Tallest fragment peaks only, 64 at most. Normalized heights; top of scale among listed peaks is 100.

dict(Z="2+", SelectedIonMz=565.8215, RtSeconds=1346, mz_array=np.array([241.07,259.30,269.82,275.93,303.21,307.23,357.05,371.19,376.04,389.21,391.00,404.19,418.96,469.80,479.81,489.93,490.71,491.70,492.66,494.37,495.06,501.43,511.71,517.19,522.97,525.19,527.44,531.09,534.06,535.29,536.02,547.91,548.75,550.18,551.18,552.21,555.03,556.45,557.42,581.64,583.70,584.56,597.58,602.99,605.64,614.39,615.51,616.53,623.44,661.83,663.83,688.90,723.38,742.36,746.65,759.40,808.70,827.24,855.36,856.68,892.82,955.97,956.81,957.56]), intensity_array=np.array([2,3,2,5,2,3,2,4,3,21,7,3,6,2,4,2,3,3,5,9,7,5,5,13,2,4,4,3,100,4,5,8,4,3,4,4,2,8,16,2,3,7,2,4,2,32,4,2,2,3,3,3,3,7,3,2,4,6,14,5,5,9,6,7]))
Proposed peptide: M(ox)KLKPLNDR, very strong
Modifications: oxidation on M1
Theoretical neutral mass: 1129.6278 Da
Precursor mass error: +0.6 ppm
Backbone bonds with an ion: 3 of 8
Protein match: Co-chaperonin GroES (groES, A0ABQ0E6B4)
Location: 1-9
Taxon: Desulfovibrio falkowii
Measured neutral mass: 1129.628 Da
Labelled peaks:
ion	m/z
y3	404.19
y6	742.36
y7	855.36
b3	389.21
b3-18	371.19
y4 or b4	517.19
y5 or b5	614.39

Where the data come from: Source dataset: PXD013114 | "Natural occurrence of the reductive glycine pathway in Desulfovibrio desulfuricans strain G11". Material from Desulfovibrio falkowii was analysed. Conditions of this sample: strain: G11 (DSM 7057); material: cells; medium: heterotrophic (acetate/H2/CO2/sulphate); time: late exponential phase. Digest: trypsin. MS instrument: LTQ Orbitrap | fragmentation: CID. Expect fragment mass errors of up to 0.5 m/z.